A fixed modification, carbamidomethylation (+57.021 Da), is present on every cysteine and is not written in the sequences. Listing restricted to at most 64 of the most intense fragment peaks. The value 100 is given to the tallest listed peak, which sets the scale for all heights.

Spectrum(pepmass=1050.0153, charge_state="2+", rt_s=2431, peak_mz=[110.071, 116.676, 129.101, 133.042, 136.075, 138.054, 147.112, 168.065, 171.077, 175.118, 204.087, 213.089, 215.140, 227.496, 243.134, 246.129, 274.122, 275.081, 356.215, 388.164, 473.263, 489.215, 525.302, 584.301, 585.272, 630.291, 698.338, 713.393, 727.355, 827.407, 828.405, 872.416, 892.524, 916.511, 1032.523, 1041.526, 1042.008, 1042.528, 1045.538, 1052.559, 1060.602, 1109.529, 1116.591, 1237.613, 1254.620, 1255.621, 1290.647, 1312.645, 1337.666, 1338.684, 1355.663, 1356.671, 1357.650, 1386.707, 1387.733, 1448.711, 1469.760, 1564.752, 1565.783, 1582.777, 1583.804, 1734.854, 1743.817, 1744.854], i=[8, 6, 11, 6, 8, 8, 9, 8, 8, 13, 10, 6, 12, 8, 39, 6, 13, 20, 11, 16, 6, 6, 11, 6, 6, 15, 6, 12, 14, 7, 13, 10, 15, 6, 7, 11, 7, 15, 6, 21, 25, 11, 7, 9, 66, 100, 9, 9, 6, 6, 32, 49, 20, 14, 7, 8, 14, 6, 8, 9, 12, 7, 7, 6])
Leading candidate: LEICNLTPDTLTSDSYKK picked at isotope +1 (confidence 0.55); LEICN[Deamidated]LTPDTLTSDSYKK (confidence 0.20); other (confidence 0.25)
Explained peaks (best match): 147.112 (y1); 525.302 (y4); 727.355 (y6); 828.405 (y7); 1042.528 (y9); 1254.620 (y11); 1355.663 (y12); 1582.777 (y14); 243.134 (b2); 356.215 (b3); 630.291 (b5); 129.101 (y1-H2O); 1237.613 (y11-NH3); 1337.666 (y12-H2O); 1564.752 (y14-H2O); 1565.783 (y14-NH3); 827.407 (b7-NH3); 215.140 (a2); 388.164 (internal ICN); 133.042 (immonium C(cam)); 136.075 (immonium Y); 1255.621 (y11 isotope); 1356.671 (y12 isotope)

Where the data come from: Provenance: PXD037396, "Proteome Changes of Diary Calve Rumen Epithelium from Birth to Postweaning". The origin of the sample is Bos taurus. The sample was digested using trypsin. Instrument = Q Exactive HF; fragmentation = HCD.